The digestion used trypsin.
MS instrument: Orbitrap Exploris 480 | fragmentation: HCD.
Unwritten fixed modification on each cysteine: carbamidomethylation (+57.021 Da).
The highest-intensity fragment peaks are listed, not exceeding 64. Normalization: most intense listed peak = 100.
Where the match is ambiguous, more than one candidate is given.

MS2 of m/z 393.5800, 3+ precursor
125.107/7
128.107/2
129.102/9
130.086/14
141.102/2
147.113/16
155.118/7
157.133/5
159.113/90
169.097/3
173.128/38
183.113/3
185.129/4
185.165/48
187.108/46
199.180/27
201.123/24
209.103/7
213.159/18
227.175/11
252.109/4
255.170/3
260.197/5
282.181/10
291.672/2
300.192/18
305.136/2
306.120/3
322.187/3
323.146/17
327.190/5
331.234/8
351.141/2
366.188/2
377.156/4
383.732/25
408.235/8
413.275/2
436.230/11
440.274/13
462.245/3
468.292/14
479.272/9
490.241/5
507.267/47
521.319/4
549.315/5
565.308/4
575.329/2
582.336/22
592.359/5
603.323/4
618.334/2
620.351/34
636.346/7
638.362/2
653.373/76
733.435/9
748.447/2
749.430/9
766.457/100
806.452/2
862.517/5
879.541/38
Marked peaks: y1 +K at 147.113, y2 +I at 260.197, y3 +A at 331.234, y4 +H at 468.292, y5 +N at 582.336, y5²⁺ at 291.672, y6 +A at 653.373, y6²⁺ at 327.190, y7 +L at 766.457, y7²⁺ at 383.732, y8 +I at 879.541, y8²⁺ at 440.274, b2 +LS at 201.123, b3 +V at 300.192, b4 +I at 413.275, y1-H2O at 129.102, y1-NH3 at 130.086, y5-NH3 at 565.308, y6-NH3 at 636.346, y7-NH3 at 749.430, y8-NH3 at 862.517, b2-H2O at 183.113, b3-H2O at 282.181, a2 at 173.128, int. LA-CO at 157.133, int. SV-CO at 159.113, int. SV-H2O at 169.097, int. LA at 185.129, int. VI-CO at 185.165, int. SV at 187.108, int. IL-CO at 199.180, int. HA at 209.103, int. VI at 213.159, int. IL at 227.175, int. NH at 252.109, int. HAI at 322.187, int. ANH at 323.146, int. LANH at 436.230
Sequence: LSVILANHAIK - very high
Chemical formula: C54H95N15O14; Calculated mass: 1177.7183 Da; Precursor mass error: -0.1 ppm; Share of listed intensity explained: 81%; Bond coverage: 9 of 10; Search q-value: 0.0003; Specificity: one end was not made by the enzyme; Residues whose order the peaks leave open: L1-S2